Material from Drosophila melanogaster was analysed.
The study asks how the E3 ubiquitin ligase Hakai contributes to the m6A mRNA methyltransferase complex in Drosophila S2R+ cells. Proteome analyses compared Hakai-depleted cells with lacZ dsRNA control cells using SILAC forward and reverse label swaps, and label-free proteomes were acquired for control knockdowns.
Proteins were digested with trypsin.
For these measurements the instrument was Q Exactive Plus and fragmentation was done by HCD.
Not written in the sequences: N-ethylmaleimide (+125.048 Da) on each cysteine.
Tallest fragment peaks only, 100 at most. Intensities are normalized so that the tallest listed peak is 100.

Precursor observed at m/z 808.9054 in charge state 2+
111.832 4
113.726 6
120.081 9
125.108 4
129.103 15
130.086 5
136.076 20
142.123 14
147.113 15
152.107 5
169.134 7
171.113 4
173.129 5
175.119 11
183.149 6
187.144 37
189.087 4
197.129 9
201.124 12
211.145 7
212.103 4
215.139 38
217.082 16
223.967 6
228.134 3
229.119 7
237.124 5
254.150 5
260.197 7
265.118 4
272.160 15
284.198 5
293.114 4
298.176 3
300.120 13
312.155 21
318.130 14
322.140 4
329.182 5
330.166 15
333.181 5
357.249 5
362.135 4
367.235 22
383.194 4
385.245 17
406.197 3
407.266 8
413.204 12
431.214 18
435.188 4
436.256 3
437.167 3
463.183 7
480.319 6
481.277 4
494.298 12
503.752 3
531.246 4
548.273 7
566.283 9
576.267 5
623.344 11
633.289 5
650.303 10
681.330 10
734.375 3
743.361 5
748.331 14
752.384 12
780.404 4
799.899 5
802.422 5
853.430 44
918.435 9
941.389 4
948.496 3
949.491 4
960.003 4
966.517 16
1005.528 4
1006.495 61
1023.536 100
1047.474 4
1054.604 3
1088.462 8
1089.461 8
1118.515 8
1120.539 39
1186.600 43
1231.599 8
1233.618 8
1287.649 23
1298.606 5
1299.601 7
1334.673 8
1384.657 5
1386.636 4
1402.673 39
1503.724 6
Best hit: LTDTYGLTEESFLK [0.99]
Modified residues: none
Chemical formula: C73H113N15O26
Theoretical neutral mass: 1615.7981 Da
Precursor error: -1.2 ppm
Bond coverage: 13 of 13
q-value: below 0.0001
Protein's organism: Drosophila melanogaster
Peaks accounted for:
y1	147.11
y2	260.20
y3	407.27
y4	494.30
y5	623.34
y6	752.38
y7	853.43
y8	966.52
y9	1023.54
y10	1186.60
y11	1287.65
y12	1402.67
y13	1503.72
b2	215.14
b3	330.17
b4	431.21
y1-H2O	129.10
y1-NH3	130.09
y6-H2O	734.38
y8-H2O	948.50
y8-NH3	949.49
y9-H2O	1005.53
y12-H2O	1384.66
y13-H2O²⁺	743.36
b2-H2O	197.13
b3-H2O	312.16
b4-H2O	413.20
b5-H2O	576.27
b6-H2O	633.29
a2	187.14
precursor-H2O²⁺	799.90
int(TD-CO)	189.09
int(TD)	217.08
int(TY-CO)	237.12
int(GLT-H2O)	254.15
int(TY)	265.12
int(GLT)	272.16
int(TDT-H2O)	300.12
int(TDT)	318.13
int(TYG)	322.14
int(DTYG)	437.17
Imm-F	120.08
Imm-Y	136.08
Likely also present: IGITINPEVSFSGQR, charge 2, m/z 809.43; its peaks: b2 171.11, y1 175.12, b3 284.20, b4 385.25, y6 681.33, y7 780.40, y9 1006.50, y10 1120.54, y11 1233.62, y12 1334.67